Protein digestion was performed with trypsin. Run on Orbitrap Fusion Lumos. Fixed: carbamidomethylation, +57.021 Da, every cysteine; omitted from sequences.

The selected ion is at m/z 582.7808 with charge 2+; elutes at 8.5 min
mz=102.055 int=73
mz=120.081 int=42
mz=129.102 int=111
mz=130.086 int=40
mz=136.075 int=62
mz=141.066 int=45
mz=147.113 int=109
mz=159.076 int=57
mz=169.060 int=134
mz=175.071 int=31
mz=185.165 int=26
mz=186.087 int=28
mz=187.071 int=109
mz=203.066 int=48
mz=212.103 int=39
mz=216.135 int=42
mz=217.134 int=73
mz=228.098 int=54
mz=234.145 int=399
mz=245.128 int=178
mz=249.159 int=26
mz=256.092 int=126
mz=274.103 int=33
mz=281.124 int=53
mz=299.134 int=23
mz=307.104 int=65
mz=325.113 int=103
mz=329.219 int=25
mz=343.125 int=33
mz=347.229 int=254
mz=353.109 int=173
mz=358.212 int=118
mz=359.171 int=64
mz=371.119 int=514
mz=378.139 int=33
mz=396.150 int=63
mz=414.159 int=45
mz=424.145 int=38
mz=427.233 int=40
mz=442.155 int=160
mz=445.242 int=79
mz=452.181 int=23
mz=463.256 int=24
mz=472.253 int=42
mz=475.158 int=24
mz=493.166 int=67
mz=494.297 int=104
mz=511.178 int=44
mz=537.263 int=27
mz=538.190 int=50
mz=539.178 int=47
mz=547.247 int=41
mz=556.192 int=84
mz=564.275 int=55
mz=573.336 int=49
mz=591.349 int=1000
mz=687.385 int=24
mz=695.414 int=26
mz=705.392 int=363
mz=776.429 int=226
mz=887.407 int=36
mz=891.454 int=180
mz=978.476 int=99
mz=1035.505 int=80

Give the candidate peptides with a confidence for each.
EGSDANPFLSK 99%

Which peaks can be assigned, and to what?
- 102.055: a1
- 120.081: imm. F
- 129.102: y1-H2O
- 130.086: y1-NH3
- 147.113: y1
- 159.076: a2
- 169.060: b2-H2O
- 175.071: SD-CO internal
- 186.087: AN internal
- 187.071: b2
- 203.066: SD internal
- 212.103: NP internal
- 216.135: y2-H2O
- 217.134: PF-CO internal
- 234.145: y2
- 245.128: PF internal
- 256.092: b3-H2O
- 274.103: b3
- 329.219: y3-H2O
- 347.229: y3
- 358.212: PFL internal
- 359.171: NPF internal
- 371.119: b4-H2O
- 442.155: b5-H2O
- 445.242: PFLS internal
- 472.253: NPFL internal
- 494.297: y4
- 573.336: y5-H2O
- 591.349: y5
- 687.385: y6-H2O
- 705.392: y6
- 776.429: y7
- 891.454: y8
- 1035.505: y10